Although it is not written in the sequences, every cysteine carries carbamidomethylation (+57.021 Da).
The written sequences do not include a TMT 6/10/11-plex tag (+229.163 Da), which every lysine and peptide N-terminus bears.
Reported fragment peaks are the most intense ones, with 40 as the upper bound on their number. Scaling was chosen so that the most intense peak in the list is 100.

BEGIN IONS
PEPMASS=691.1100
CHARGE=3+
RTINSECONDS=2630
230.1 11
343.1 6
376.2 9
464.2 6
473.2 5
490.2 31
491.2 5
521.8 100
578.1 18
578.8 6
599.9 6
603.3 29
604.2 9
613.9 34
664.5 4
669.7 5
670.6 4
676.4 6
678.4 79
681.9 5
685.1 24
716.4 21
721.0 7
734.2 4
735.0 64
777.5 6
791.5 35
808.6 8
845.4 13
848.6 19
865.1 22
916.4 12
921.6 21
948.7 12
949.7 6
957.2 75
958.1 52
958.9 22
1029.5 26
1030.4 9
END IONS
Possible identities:
1. LLNKDLAELINK	99%
Modifications: only the fixed ones | Formula: C86[13C]12H170N19[15N]3O25 | Calculated monoisotopic mass: 2070.3021 Da | Precursor mass error: +2.9 ppm | Matched intensity: 70% | Bonds covered: 10 of 11 | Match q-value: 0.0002 | Protein: Protein-tyrosine kinase 2-beta (PTK2B, Q14289) | Protein positions: 945-956 | Order not shown by the fragments: N3-K4
Peak identities: b1 at 343.1; y1 at 376.2; b4(2+) at 464.2; y2-NH3 at 473.2; y2 at 490.2; y2+i at 491.2; b5(2+) at 521.8; b6(2+) at 578.1; y3 at 603.3; y3+i at 604.2; b7(2+) at 613.9; b8(2+) at 678.4; precursor-H2O(3+) at 685.1; y4 at 716.4; b9(2+) at 735.0; b10(2+) at 791.5; y10(2+) at 808.6; y5 at 845.4; b11(2+) at 848.6; y11(2+) at 865.1; y6 at 916.4; y7 at 1029.5; y7+i at 1030.4

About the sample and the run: Origin (species): Homo sapiens. Proteomes of 54 non-small cell lung cancer cell lines, classed by measured migration speed, were profiled to find genes whose expression differs between fast- and slow-migrating cells. Cell lines were multiplexed with TMT10plex together with a pooled reference, and each plex was fractionated before LC-MS. The sample: material: cultured cells (cell lysate); medium: RPMI with 10% FBS. Digestion: trypsin. Acquisition details: instrument Orbitrap Fusion Lumos, fragmentation CID. Fragment tolerance: 0.5 m/z.